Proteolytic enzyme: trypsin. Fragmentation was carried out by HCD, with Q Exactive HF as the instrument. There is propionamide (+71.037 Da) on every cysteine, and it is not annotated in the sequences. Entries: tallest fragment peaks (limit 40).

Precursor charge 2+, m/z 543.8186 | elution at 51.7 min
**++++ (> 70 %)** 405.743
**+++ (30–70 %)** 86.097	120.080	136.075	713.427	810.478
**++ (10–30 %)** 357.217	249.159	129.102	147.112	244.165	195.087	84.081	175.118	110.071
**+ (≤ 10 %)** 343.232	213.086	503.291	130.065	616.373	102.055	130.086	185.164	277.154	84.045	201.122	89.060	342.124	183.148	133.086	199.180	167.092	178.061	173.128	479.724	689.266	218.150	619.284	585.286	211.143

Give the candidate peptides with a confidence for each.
{"LYPPLNTIR": "secure"}

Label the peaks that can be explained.
| m/z | ion |
|---|---|
| 175.118 | y1 |
| 503.291 | y4 |
| 616.373 | y5 |
| 713.427 | y6 |
| 357.217 | y6^2 |
| 810.478 | y7 |
| 405.743 | y7^2 |
| 277.154 | b2 |
| 249.159 | a2 |
| 183.148 | PL-CO internal |
| 211.143 | PL internal |
| 86.097 | imm(L/I) |
| 136.075 | imm(Y) |